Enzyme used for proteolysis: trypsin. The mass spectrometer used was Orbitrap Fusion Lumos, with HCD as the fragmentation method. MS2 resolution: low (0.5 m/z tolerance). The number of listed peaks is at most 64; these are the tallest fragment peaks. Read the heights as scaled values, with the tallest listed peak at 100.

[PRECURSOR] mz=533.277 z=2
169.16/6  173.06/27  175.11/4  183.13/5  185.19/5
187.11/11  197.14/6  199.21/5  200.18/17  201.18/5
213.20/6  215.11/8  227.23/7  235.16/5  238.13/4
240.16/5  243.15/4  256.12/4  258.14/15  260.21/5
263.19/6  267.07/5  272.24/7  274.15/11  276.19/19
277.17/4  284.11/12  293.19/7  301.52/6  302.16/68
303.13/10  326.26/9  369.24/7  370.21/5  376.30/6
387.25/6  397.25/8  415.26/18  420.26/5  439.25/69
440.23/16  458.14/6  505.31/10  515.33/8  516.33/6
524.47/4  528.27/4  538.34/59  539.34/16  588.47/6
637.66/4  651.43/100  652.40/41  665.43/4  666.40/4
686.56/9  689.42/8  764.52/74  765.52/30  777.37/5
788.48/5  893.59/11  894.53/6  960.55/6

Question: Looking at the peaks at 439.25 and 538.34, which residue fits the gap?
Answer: The difference is 99.09, which corresponds to valine (V), residue mass 99.07.

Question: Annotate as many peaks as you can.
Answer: 173.06 is b2, 258.14 is y2-H2O, 274.15 is a3, 276.19 is y2, 284.11 is b3-H2O, 302.16 is b3, 326.26 is y5^2, 387.25 is a4, 397.25 is b4-H2O, 415.26 is b4, 439.25 is y3, 440.23 is y3+i, 524.47 is precursor-H2O^2, 528.27 is b5, 538.34 is y4, 539.34 is y4+i, 651.43 is y5, 652.40 is y5+i, 764.52 is y6, 765.52 is y6+i, 893.59 is y7, 894.53 is y7+i

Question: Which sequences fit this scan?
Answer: DGEILVYEK
Est. probability: 99%

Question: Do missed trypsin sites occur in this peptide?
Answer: Missed cleavages: none.

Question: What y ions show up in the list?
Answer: y2, y3, y4, y5, y6 and y7.